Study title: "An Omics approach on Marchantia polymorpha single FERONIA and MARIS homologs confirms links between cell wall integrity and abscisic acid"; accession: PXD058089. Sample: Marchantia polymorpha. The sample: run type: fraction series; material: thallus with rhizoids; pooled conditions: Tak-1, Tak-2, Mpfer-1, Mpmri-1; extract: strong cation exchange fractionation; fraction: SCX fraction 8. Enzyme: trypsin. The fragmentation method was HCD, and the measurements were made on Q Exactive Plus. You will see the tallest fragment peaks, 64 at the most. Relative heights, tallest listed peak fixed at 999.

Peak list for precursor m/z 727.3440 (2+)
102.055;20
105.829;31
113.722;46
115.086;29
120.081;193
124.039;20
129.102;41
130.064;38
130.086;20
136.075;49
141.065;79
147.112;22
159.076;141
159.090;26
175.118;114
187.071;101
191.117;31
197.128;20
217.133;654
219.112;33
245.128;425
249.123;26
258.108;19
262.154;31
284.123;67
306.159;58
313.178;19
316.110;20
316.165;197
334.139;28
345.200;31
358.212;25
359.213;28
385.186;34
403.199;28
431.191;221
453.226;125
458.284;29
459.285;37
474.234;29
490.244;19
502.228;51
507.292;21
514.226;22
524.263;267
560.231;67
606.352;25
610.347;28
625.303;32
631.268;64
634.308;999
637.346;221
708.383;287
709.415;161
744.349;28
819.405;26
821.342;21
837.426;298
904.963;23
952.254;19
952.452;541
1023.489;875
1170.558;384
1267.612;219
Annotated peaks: [(102.055, "Imm-E"), (120.081, "Imm-F"), (159.076, "a2"), (175.118, "y1"), (187.071, "b2"), (191.117, "int FA-28"), (217.133, "int PF-28"), (219.112, "int FA"), (245.128, "int PF"), (284.123, "b3"), (306.159, "y2"), (316.110, "int ADE"), (316.165, "int PFA"), (334.139, "int FAD"), (403.199, "a4"), (431.191, "b4"), (453.226, "y3"), (474.234, "a5"), (502.228, "b5"), (524.263, "y4"), (560.231, "int PFADE"), (625.303, "y11-18^2"), (631.268, "int PFADEA"), (634.308, "y11^2"), (637.346, "y5"), (708.383, "y6"), (837.426, "y7"), (952.452, "y8"), (1023.489, "y9"), (1170.558, "y10"), (1267.612, "y11")]
Likeliest peptide: GEPFADEAIAFMR
ID confidence: secure
Modifications: none | Molecular formula: C65H96N16O20S | Theoretical neutral mass: 1452.6708 Da | Mass error: +1.9 ppm | Intensity explained: 86% | Bonds covered: 11 of 12 | Source protein: Ribonuclease (AXG93_1027s1120, A0A176W327) | Residues: 632-644 | Taxon: Marchantia polymorpha